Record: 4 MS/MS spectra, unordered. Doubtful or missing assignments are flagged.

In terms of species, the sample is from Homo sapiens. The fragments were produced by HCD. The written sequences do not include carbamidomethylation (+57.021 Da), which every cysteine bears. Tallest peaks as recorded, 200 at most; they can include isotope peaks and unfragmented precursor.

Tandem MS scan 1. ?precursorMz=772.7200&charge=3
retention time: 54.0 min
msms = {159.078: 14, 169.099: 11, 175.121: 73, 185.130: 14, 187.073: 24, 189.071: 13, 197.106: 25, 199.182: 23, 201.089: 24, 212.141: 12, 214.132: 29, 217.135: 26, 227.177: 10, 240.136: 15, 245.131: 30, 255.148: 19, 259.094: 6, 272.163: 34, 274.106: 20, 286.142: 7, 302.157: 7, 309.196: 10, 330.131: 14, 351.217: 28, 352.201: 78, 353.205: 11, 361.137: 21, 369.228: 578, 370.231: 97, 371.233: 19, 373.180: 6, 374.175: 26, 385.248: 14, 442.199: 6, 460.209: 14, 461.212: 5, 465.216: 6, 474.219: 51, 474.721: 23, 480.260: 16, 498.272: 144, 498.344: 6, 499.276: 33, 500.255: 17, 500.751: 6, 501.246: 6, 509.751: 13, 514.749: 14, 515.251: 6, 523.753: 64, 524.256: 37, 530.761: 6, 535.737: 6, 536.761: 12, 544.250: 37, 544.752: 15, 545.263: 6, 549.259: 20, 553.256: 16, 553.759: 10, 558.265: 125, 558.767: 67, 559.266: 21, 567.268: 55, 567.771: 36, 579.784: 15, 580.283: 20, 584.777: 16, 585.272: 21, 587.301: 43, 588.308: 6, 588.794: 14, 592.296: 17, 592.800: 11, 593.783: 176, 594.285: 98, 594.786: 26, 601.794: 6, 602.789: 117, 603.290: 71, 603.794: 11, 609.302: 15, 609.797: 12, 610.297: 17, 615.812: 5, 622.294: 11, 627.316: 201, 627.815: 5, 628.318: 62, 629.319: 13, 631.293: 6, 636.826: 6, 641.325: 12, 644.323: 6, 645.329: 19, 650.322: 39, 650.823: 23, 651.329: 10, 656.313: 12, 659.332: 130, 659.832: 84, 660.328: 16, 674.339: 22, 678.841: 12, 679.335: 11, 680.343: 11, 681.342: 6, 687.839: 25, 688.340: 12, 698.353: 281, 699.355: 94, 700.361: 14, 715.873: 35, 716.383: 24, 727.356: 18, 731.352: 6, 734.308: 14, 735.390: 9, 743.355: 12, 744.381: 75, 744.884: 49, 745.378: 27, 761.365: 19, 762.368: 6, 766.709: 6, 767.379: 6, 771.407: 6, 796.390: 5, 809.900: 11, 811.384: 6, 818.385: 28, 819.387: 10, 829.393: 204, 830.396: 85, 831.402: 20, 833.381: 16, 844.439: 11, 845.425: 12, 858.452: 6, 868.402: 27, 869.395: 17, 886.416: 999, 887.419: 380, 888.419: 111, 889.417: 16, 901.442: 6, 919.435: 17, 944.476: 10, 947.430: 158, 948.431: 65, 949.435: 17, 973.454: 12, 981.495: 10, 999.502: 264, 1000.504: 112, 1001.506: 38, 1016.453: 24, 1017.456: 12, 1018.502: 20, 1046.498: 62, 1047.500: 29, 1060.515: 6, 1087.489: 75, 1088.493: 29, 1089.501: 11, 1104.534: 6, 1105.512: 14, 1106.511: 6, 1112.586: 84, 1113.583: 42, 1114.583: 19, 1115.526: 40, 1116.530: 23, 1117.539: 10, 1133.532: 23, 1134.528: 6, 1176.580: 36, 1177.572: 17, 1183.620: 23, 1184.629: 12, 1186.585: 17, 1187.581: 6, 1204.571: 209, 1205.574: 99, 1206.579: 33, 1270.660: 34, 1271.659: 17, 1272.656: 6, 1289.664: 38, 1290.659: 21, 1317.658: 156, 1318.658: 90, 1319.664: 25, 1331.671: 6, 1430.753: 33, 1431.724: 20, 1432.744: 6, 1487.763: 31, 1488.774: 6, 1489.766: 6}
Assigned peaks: 175.121 y1 +R, 369.228 y3 +PP, 498.272 y4 +E, 627.316 y5 +E, 698.353 y6 +A, 829.393 y7 +M, 886.416 y8 +G, 999.502 y9 +L, 500.255 y9++, 1112.586 y10 +L, 1183.620 y11 +A, 1270.660 y12 +S, 214.132 b2 +GR, 587.301 b5 +PFE, 761.365 b7 +SS, 818.385 b8 +G, 947.430 b9 +E, 474.219 b9++, 1046.498 b10 +V, 523.753 b10++, 1133.532 b11 +S, 567.268 b11++, 1204.571 b12 +A, 602.789 b12++, 1317.658 b13 +L, 659.332 b13++, 1430.753 b14 +L, 715.873 b14++, 1487.763 b15 +G, 744.381 b15++, 809.900 b16++ +M, 845.425 b17++ +A, 255.148 y2-NH3, 351.217 y3-H2O, 352.201 y3-NH3, 480.260 y4-H2O, 609.302 y5-H2O, 680.343 y6-H2O, 811.384 y7-H2O, 868.402 y8-H2O, 981.495 y9-H2O, 197.106 b2-NH3, 743.355 b7-H2O, 465.216 b9-H2O++, 514.749 b10-H2O++, 1115.526 b11-H2O, 558.265 b11-H2O++, 593.783 b12-H2O++, 650.322 b13-H2O++, 901.442 b18-NH3++, 919.435 a9, 1018.502 a10, 1176.580 a12, 1289.664 a13, 159.078 internal-SA, 185.130 internal-AL, 187.073 internal-GE, 189.071 internal-GM, 199.182 internal-LL-CO, 201.089 internal-AE, 217.135 internal-PF-CO, 227.177 internal-LL, 245.131 internal-PF, 259.094 internal-EE, 272.163 internal-SAL, 274.106 internal-SGE, 286.142 internal-GEV, 302.157 internal-LGM, 330.131 internal-AEE, 361.137 internal-ESSG, 371.233 internal-VSAL, 374.175 internal-PFE, 385.248 internal-SALL, 353.205 y3-NH3 isotope, 370.231 y3 isotope, 474.721 b9++ isotope, 499.276 y4 isotope, 515.251 b10-H2O++ isotope, 524.256 b10++ isotope, 558.767 b11-H2O++ isotope, 559.266 b11-H2O++ 2nd isotope, 567.771 b11++ isotope, 588.308 b5 isotope, 594.285 b12-H2O++ isotope, 594.786 b12-H2O++ 2nd isotope, 603.290 b12++ isotope, 603.794 b12++ 2nd isotope, 628.318 y5 isotope, 629.319 y5 2nd isotope, 650.823 b13-H2O++ isotope, 651.329 b13-H2O++ 2nd isotope, 659.832 b13++ isotope, 660.328 b13++ 2nd isotope, 681.342 y6-H2O isotope, 699.355 y6 isotope, 700.361 y6 2nd isotope, 744.884 b15++ isotope, 762.368 b7 isotope, 819.387 b8 isotope, 830.396 y7 isotope, 831.402 y7 2nd isotope, 887.419 y8 isotope, 888.419 y8 2nd isotope, 889.417 y8 3rd isotope, 948.431 b9 isotope, 949.435 b9 2nd isotope, 1000.504 y9 isotope, 1001.506 y9 2nd isotope, 1047.500 b10 isotope, 1113.583 y10 isotope, 1114.583 y10 2nd isotope, 1116.530 b11-H2O isotope, 1117.539 b11-H2O 2nd isotope, 1134.528 b11 isotope, 1184.629 y11 isotope, 1205.574 b12 isotope, 1206.579 b12 2nd isotope, 1271.659 y12 isotope, 1272.656 y12 2nd isotope, 1290.659 a13 isotope, 1318.658 b13 isotope, 1319.664 b13 2nd isotope, 1488.774 b15 isotope, 1489.766 b15 2nd isotope
Sequence: GRPFESSGEVSALLGMAEEPPR
How sure: firm, 99%
Monoisotopic mass: 2315.1216 Da | Bonds covered: 16 of 21

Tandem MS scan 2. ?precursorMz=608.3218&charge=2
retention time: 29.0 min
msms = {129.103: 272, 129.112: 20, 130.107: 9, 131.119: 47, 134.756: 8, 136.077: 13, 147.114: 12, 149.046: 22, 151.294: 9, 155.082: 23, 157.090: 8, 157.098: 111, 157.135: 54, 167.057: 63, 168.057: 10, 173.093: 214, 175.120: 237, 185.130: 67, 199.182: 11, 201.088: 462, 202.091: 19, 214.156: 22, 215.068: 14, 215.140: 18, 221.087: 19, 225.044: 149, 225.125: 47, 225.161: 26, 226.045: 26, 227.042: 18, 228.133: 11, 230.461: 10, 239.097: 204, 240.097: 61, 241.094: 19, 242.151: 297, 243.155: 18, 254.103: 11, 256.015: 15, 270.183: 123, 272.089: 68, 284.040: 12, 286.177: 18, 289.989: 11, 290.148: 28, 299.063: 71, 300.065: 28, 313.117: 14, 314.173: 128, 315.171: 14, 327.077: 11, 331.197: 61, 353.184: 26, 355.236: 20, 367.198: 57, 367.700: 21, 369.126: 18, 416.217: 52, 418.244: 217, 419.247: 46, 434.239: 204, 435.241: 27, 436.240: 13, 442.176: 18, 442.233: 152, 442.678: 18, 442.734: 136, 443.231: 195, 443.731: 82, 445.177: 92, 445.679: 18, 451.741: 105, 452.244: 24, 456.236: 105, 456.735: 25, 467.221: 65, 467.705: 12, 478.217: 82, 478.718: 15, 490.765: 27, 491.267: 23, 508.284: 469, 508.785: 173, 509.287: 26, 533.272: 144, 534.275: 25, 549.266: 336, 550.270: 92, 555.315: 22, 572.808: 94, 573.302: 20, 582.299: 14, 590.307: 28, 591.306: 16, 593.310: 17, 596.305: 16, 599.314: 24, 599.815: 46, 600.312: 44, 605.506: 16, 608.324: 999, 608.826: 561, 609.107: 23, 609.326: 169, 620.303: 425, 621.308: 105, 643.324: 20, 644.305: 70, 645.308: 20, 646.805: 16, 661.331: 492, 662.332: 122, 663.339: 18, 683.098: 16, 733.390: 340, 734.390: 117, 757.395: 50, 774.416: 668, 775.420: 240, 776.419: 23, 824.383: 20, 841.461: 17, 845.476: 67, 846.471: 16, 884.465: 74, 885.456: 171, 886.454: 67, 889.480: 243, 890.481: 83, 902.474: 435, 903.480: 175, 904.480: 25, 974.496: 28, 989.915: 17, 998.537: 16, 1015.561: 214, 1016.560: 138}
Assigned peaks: 175.120 y1 +R, 290.148 y2 +D, 418.244 y3 +K, 533.272 y4 +D, 661.331 y5 +Q, 774.416 y6 +I, 902.474 y7 +Q, 451.741 y7++, 1015.561 y8 +I, 508.284 y8++, 572.808 y9++ +E, 201.088 b2 +AE, 314.173 b3 +I, 442.233 b4 +Q, 555.315 b5 +I, 643.324 y5-H2O, 644.305 y5-NH3, 757.395 y6-NH3, 884.465 y7-H2O, 885.456 y7-NH3, 443.231 y7-NH3++, 998.537 y8-NH3, 173.093 a2, 286.177 a3, 599.314 precursor-H2O++, 599.815 precursor-NH3++, 608.324 precursor++, 214.156 internal-IQ-CO, 242.151 internal-IQ, 355.236 internal-IQI, 202.091 b2 isotope, 243.155 internal-IQ isotope, 419.247 y3 isotope, 443.731 y7-NH3++ isotope, 452.244 y7++ isotope, 508.785 y8++ isotope, 509.287 y8++ 2nd isotope, 534.275 y4 isotope, 600.312 precursor-NH3++ isotope, 608.826 precursor++ isotope, 609.326 precursor++ 2nd isotope, 645.308 y5-NH3 isotope, 662.332 y5 isotope, 663.339 y5 2nd isotope, 775.420 y6 isotope, 776.419 y6 2nd isotope, 886.454 y7-NH3 isotope, 903.480 y7 isotope, 904.480 y7 2nd isotope, 1016.560 y8 isotope
Sequence: AEIQIQDKDR
How sure: firm, 99%
Monoisotopic mass: 1214.6255 Da | Bonds covered: 9 of 9

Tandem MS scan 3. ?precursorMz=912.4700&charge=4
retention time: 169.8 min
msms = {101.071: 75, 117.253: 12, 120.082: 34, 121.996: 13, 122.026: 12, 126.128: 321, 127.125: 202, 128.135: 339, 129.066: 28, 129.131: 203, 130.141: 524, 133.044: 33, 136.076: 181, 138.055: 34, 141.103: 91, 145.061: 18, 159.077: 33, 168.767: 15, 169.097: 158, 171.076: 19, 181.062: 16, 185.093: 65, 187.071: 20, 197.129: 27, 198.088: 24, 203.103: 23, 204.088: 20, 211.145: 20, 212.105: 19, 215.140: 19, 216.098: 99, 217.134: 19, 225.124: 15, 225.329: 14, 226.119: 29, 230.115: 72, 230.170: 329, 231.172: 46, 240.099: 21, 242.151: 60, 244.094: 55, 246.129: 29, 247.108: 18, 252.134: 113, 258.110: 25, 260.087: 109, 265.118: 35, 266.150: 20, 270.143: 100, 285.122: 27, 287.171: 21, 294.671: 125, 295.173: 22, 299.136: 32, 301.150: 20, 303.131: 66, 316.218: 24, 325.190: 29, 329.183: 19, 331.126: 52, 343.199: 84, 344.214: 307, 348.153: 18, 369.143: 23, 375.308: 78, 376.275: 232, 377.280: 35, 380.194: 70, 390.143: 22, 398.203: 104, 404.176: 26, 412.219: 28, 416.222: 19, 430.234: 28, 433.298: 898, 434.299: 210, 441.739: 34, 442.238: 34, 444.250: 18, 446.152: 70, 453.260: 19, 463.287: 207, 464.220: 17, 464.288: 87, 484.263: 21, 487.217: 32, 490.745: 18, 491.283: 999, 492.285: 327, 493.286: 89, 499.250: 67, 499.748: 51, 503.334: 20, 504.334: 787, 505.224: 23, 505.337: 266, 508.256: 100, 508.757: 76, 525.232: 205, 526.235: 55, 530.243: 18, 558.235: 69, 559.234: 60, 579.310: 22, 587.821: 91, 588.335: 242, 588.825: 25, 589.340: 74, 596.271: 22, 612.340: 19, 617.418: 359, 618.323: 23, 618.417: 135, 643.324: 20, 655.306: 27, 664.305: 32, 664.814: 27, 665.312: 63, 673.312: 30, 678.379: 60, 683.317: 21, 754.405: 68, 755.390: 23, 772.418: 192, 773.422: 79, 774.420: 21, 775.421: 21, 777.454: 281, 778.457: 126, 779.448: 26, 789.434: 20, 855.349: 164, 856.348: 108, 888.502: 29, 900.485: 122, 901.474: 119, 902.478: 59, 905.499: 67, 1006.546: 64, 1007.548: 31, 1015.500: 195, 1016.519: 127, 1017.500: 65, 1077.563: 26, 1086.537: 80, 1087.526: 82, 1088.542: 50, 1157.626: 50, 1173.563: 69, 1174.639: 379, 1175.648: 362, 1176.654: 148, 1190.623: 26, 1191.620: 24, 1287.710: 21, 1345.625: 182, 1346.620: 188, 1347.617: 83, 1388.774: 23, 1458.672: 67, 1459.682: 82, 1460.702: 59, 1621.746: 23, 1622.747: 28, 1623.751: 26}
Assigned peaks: 772.418 y6, 453.260 y12+++, 230.115 b2 +TQ, 755.390 y6-NH3, 212.105 b2-H2O, 101.071 imm(Q), 120.082 imm(F), 133.044 imm(C(cam)), 136.076 imm(Y), 773.422 y6 isotope, 774.420 y6 2nd isotope, 775.421 y6 3rd isotope
Sequence: TQFQCITGDSYDRQIFVKTALSASRRLEQLN as its M+1 isotope
How sure: tentative, 55%

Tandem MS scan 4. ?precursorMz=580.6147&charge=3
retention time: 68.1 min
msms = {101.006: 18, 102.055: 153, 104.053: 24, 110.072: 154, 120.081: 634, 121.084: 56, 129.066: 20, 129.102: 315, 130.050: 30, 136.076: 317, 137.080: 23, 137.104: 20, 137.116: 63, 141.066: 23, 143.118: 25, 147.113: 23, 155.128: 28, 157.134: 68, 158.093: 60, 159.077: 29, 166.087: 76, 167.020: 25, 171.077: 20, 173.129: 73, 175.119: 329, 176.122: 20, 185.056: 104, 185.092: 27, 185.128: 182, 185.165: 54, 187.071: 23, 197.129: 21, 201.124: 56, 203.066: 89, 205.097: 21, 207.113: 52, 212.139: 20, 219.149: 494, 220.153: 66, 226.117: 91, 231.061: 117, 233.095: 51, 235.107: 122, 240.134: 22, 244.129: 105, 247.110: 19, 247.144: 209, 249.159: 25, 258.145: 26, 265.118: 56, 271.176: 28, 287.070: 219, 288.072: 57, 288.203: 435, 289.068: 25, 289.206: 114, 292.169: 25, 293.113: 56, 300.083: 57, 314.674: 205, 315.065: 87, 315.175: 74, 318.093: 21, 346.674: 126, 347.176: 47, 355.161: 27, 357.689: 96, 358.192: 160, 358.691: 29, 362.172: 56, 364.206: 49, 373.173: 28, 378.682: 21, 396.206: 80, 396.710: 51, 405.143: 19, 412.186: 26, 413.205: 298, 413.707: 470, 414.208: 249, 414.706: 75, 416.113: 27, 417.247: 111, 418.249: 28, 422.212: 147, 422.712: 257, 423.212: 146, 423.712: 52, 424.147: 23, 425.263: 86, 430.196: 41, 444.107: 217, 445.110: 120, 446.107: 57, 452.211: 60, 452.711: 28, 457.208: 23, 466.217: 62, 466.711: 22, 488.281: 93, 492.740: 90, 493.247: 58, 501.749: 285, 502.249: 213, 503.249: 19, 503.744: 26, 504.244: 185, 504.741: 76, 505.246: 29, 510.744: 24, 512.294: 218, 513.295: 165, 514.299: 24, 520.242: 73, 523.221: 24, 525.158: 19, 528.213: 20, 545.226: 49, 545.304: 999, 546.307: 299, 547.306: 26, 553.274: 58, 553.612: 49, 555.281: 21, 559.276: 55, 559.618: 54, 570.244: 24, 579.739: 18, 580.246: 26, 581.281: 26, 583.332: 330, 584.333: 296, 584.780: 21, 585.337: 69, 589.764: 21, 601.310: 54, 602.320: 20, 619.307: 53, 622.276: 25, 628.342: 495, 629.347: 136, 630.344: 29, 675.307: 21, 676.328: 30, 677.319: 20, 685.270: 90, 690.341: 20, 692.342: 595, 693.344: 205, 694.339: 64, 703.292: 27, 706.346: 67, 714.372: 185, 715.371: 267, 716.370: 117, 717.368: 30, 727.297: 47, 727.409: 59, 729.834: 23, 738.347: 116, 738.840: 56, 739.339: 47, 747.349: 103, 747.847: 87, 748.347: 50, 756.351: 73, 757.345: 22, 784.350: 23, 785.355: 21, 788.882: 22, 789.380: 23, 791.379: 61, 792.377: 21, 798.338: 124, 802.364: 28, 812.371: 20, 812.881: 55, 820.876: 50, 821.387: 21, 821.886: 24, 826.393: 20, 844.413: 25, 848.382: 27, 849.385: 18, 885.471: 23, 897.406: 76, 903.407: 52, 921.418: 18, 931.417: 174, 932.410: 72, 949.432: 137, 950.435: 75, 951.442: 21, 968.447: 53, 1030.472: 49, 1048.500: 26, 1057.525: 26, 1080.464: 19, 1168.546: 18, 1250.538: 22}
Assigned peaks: 175.119 y1 +R, 288.203 y2 +L, 417.247 y3 +E, 628.342 y5 +NP, 314.674 y5++, 715.371 y6 +S, 358.192 y6++, 844.413 y7 +E, 422.712 y7++, 1048.500 y9 +GF, 247.110 b2 +[Acetyl]-GF, 158.093 y1-NH3, 271.176 y2-NH3, 413.707 y7-H2O++, 102.055 imm(E), 120.081 imm(F), 121.084 imm(F) isotope, 176.122 y1 isotope, 289.206 y2 isotope, 315.175 y5++ isotope, 358.691 y6++ isotope, 414.208 y7-H2O++ isotope, 414.706 y7-H2O++ 2nd isotope, 418.249 y3 isotope, 423.212 y7++ isotope, 423.712 y7++ 2nd isotope, 629.347 y5 isotope, 716.370 y6 isotope, 717.368 y6 2nd isotope
Sequence: [Acetyl]-GFTSEKGFESNPELR
How sure: fair, 65%